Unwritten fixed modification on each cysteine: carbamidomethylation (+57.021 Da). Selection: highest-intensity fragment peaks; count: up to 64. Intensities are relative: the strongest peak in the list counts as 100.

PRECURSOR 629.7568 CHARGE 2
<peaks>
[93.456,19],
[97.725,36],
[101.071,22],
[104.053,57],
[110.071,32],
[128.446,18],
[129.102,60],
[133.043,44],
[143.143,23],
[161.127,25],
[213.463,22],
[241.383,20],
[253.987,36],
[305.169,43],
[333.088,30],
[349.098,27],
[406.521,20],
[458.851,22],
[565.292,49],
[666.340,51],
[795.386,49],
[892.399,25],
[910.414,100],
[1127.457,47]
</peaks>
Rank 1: MGCDETSTTTR, firm, 99%
Mass error: +2.0 ppm | Cleavages seen: 5 of 10 | Precursor neutral mass: 1257.499 Da
Ions assigned:
imm(M) 104.05
imm(C(cam)) 133.04
int(GCD) 333.09
b(3) 349.10
y(5) 565.29
y(6) 666.34
y(7) 795.39
y(8)-18 892.40
y(8) 910.41
y(10) 1127.46

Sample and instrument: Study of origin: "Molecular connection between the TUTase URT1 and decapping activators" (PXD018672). Derived from Arabidopsis thaliana. The peptides result from digestion with trypsin.